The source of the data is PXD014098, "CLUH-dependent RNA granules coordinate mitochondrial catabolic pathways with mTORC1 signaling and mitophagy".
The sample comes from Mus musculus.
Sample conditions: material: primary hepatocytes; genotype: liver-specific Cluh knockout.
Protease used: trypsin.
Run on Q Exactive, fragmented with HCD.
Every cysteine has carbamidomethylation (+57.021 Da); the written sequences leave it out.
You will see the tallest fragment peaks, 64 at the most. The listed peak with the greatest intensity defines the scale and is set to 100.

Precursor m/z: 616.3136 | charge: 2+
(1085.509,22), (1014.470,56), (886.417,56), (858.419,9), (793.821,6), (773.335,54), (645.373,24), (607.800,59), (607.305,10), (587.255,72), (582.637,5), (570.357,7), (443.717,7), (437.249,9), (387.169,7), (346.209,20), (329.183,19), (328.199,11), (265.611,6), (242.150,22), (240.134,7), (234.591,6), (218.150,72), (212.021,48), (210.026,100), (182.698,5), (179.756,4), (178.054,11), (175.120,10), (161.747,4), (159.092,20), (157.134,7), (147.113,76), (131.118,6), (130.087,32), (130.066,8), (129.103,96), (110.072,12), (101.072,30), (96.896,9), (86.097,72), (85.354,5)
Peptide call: RNNSDWLQAK (prob. 99%)
Mods: none; Monoisotopic mass: 1230.6105 Da; Precursor error: +1.7 ppm; Explained intensity: 75%; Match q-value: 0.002; From protein: NAD-capped RNA hydrolase NUDT12 (Nudt12, Q9DCN1); Residues: 133-142; Precursor neutral mass: 1230.613 Da
Assignments:
imm. L/I: 86.097
imm. Q: 101.072
y1-H2O: 129.103
y1-NH3: 130.087
y1: 147.113
imm. W: 159.092
y2: 218.150
int LQ: 242.150
y3-H2O: 328.199
y3-NH3: 329.183
y3: 346.209
b6^2: 387.169
b7^2: 443.717
b5: 587.255
precursor-H2O^2: 607.305
precursor-NH3^2: 607.800
y5: 645.373
b6: 773.335
a7: 858.419
b7: 886.417
b8: 1014.470
b9: 1085.509